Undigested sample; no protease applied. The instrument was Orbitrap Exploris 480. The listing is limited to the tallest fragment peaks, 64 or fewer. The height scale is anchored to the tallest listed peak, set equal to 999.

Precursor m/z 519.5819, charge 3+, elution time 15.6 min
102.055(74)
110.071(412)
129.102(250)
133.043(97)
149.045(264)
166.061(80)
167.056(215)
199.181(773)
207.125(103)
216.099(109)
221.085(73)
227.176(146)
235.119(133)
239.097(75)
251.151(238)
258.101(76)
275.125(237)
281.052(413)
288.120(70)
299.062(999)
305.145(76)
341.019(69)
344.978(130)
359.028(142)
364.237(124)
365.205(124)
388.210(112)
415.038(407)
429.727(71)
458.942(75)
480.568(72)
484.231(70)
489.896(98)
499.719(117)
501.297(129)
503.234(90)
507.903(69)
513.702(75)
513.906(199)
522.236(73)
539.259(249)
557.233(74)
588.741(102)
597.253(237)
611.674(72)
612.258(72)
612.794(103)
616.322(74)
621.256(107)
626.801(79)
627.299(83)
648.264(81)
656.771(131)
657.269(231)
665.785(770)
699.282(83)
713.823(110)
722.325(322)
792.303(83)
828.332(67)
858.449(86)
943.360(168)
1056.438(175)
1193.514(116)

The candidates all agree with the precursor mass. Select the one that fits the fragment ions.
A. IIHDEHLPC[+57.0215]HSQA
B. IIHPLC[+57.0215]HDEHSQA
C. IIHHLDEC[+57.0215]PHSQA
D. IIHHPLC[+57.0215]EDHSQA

The peptide is IIHHLDEC[+57.0215]PHSQA (C). The matched b and y ions number 11 for A, 8 for B, 18 for C and 12 for D.

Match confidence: 99%
Annotation:
102.055: E immonium
110.071: H immonium
133.043: C(cam) immonium
199.181: a2
207.125: internal PH-CO
216.099: internal SQ
227.176: b2
235.119: internal PH
251.151: b4²⁺
275.125: internal HH
288.120: y3-NH3
305.145: y3
364.237: b3
365.205: b6²⁺
388.210: internal IHH
429.727: b7²⁺
501.297: b4
503.234: internal HHLD
513.906: precursor-NH3³⁺
522.236: y5-NH3
539.259: y5
588.741: y10-NH3²⁺
597.253: y10²⁺
626.801: b10²⁺
627.299: b10²⁺ 13C
656.771: y11-H2O²⁺
657.269: y11-NH3²⁺
665.785: y11²⁺
699.282: y6
713.823: y12-NH3²⁺
722.325: y12²⁺
828.332: y7
858.449: b7
943.360: y8
1056.438: y9
1193.514: y10